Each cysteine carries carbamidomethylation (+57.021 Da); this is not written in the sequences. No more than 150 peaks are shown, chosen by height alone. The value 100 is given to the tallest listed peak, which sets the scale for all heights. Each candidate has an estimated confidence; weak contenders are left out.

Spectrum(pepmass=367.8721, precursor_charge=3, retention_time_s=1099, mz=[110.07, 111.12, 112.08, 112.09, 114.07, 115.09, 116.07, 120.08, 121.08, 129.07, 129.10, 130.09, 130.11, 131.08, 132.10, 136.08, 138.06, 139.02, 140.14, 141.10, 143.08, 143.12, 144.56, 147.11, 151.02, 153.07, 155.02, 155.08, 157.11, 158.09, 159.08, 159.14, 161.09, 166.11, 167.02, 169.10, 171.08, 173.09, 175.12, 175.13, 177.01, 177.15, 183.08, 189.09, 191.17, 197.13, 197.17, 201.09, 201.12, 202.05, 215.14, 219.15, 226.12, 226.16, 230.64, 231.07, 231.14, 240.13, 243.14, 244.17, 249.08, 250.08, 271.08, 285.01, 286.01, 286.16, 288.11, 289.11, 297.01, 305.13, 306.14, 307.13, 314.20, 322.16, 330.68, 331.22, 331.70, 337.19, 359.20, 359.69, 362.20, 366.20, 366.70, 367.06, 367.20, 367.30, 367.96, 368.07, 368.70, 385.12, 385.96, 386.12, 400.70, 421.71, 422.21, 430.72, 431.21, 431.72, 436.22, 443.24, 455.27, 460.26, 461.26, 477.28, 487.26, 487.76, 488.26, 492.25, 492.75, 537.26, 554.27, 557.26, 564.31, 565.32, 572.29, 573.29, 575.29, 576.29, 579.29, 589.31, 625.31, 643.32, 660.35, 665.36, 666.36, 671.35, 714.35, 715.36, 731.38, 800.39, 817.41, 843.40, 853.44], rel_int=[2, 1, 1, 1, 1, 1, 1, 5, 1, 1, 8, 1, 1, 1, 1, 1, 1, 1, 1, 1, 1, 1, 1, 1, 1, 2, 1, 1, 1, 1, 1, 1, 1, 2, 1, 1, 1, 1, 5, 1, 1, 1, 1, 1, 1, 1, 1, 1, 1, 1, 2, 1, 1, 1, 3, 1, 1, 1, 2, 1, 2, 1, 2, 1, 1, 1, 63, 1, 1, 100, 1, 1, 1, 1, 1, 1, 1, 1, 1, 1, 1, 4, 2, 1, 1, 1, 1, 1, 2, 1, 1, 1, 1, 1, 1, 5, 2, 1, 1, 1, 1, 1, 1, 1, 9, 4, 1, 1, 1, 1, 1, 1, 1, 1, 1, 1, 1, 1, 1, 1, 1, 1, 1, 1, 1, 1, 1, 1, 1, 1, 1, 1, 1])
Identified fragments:
ion	m/z
y1	175.12
y2	331.22
y2++	166.11
y3	460.26
y3++	230.64
y4	589.31
y5	660.35
y5++	330.68
y6	731.38
y6++	366.20
y7++	430.72
y8++	487.26
y1-H2O	157.11
y1-NH3	158.09
y2-NH3	314.20
y3-NH3	443.24
y4-NH3	572.29
y4-H2O++	286.16
y5-NH3	643.32
y5-NH3++	322.16
y6-NH3	714.35
y7-NH3	843.40
y7-H2O++	421.71
prec-NH3+++	362.20
imm R-NH3	112.09
y3++ iso1	231.14
y6++ iso1	366.70
y6++ iso2	367.20
y7-H2O++ iso1	422.21
y7++ iso1	431.21
y8++ iso1	487.76
y8++ iso2	488.26
y4-NH3 iso1	573.29
y6-NH3 iso1	715.36
Best hit: KLEAAEERR [very likely]
Modifications: none
Chemical formula: C45H80N16O16
Stretches of unproven order: none

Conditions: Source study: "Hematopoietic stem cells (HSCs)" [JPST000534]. Sample from Mus musculus. Experimental condition: material: hematopoietic stem cells. The digest was prepared with trypsin. Instrument of acquisition: Orbitrap Fusion Lumos.